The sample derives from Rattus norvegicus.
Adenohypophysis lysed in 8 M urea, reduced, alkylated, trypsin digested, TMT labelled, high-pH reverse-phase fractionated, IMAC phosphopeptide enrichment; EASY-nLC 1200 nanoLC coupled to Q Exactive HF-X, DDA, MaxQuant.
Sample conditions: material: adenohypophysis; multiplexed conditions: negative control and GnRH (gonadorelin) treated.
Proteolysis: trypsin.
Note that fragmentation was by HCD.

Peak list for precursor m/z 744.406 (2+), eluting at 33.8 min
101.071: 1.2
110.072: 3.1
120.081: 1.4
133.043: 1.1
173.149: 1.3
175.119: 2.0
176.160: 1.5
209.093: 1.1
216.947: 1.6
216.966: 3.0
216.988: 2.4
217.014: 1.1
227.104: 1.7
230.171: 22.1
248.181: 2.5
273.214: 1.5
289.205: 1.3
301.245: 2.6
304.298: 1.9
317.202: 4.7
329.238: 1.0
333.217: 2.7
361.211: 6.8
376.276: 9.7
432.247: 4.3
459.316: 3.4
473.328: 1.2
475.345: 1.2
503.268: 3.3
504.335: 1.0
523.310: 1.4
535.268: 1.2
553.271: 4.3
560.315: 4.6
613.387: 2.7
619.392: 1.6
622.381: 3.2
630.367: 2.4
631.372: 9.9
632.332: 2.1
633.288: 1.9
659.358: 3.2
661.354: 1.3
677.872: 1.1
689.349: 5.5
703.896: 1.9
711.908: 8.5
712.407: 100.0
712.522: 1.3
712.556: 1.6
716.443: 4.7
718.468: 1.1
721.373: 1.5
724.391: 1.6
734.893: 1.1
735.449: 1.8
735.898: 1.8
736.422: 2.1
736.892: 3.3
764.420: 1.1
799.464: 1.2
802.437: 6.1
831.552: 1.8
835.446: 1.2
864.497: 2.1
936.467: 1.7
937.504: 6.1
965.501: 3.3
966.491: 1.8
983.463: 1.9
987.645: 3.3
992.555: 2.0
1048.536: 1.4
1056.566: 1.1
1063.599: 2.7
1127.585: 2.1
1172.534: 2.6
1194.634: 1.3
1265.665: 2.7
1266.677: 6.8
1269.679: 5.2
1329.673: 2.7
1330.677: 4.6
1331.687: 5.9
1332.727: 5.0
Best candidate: [TMT6plex]-MAQELYM[Oxidation]K[TMT6plex] (0.90)
Mods: a TMT 6/10/11-plex tag on the N-terminus, oxidation on M7 and a TMT 6/10/11-plex tag on K8
Chemical formula: C60[13C]8H112N12[15N]2O18S2
Bond coverage: 7 of 7
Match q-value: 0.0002
Protein: Eukaryotic translation initiation factor 3 subunit B (Eif3b, Q4G061)
Residues: 746-753
Protein's organism: Rattus norvegicus
Stretches of unproven order: none
Interpreted peaks: 101.071 immonium Q; 230.171 cleaved tag; 333.217 a1+; 361.211 b1+; 376.276 y1+; 432.247 b2+; 459.316 y2-CH4SO+; 523.310 y2+; 560.315 b3+; 622.381 y3-CH4SO+; 661.354 a4+; 689.349 b4+; 712.407 precursor-CH4SO++; 735.898 precursor-NH3++; 799.464 y4+; 802.437 b5+; 937.504 a6+; 965.501 b6+; 1048.536 b7-CH4SO+; 1056.566 y6+; 1063.599 y7-CH4SO+; 1127.585 y7+